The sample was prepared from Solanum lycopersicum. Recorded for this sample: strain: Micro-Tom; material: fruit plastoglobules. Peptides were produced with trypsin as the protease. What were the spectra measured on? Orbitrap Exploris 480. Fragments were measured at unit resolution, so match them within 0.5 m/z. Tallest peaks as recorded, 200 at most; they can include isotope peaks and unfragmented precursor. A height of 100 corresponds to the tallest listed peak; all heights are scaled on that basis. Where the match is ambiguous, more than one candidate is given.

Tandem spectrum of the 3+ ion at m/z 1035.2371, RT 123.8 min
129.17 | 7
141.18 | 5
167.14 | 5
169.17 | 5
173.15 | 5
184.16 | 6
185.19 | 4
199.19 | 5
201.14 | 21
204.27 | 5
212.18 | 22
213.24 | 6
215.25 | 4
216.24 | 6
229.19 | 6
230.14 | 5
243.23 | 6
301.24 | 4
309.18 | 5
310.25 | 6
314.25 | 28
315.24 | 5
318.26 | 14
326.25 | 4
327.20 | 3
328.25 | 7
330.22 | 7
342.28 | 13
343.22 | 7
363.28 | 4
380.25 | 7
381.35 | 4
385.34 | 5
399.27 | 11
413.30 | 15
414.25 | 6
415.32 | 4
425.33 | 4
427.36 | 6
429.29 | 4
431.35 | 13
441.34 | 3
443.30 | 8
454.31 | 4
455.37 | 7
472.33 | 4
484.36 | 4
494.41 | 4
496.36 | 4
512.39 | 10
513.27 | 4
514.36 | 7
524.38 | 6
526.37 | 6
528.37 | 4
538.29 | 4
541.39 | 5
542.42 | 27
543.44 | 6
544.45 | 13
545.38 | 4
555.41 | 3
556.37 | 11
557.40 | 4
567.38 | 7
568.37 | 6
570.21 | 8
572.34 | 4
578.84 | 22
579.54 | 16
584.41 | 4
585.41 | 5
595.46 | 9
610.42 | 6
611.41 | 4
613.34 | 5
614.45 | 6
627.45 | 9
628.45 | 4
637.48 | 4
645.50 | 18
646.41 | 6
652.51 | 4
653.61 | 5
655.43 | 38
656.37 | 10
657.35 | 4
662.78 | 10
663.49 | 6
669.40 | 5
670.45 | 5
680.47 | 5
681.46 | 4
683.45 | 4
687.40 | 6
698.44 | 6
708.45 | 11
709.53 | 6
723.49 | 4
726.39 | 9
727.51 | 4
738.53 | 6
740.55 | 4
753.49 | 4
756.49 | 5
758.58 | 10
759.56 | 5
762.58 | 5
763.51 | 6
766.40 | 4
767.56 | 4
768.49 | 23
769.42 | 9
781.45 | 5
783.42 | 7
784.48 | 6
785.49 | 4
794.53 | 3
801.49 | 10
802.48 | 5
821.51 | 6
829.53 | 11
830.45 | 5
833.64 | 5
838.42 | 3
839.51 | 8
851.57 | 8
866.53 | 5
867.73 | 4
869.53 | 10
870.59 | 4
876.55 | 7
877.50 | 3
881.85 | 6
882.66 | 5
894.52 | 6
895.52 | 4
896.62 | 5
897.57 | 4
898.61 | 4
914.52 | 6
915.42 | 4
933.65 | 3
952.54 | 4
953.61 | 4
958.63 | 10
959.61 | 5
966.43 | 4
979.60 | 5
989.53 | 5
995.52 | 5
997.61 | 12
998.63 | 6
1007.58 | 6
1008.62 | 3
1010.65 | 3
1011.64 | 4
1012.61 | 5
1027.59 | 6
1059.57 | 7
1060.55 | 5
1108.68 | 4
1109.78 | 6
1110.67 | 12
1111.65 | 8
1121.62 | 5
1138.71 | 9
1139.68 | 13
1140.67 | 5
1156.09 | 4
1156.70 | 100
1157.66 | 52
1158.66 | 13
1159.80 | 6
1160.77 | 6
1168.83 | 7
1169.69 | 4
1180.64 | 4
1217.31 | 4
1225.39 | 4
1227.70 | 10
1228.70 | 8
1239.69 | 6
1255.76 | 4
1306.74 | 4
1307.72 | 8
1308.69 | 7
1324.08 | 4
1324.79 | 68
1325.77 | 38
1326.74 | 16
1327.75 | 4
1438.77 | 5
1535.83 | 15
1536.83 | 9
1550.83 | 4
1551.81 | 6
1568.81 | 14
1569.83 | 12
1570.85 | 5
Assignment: AEIVELITQLESKNPNPAPTEALTLLNGK
Match confidence: 99%
Modified residues: none
Calculated mass: 3102.6812 Da
Bond coverage: 22 of 28
Precursor neutral mass: 3102.689 Da
Stretches of unproven order: A1-E2, I7-T8, Q9-L10, S12-N14, G28-K29
Peak identities:
| m/z | ion |
|---|---|
| 173.15 | a2 |
| 201.14 | b2 |
| 204.27 | y2 |
| 314.25 | b3 |
| 318.26 | y3 |
| 413.30 | b4 |
| 431.35 | y4 |
| 542.42 | b5 |
| 543.44 | b5 13C |
| 544.45 | y5 |
| 545.38 | y5 13C |
| 578.84 | y11++ |
| 627.45 | y6-H2O or a6 |
| 645.50 | y6 |
| 646.41 | y6 13C |
| 655.43 | b6 |
| 656.37 | b6 13C |
| 758.58 | y7 |
| 759.56 | y7 13C |
| 768.49 | b7 or y15++ |
| 829.53 | y8 |
| 830.45 | y8 13C |
| 851.57 | b8-H2O |
| 869.53 | b8 |
| 870.59 | b8 13C |
| 958.63 | y9 |
| 959.61 | y9 13C |
| 979.60 | b9-H2O |
| 997.61 | b9 or y19++ |
| 1059.57 | y10 |
| 1060.55 | y10 13C |
| 1110.67 | b10 |
| 1111.65 | b10 13C |
| 1139.68 | y11-NH3 |
| 1140.67 | y11-NH3 13C |
| 1156.70 | y11 |
| 1157.66 | y11 13C |
| 1227.70 | y12 |
| 1228.70 | y12 13C |
| 1239.69 | b11 |
| 1307.72 | y13-NH3 |
| 1308.69 | y13-NH3 13C |
| 1324.79 | y13 |
| 1325.77 | y13 13C |
| 1438.77 | y14 |
| 1535.83 | y15 |
| 1536.83 | y15 13C |
| 1568.81 | b14 |
| 1569.83 | b14 13C |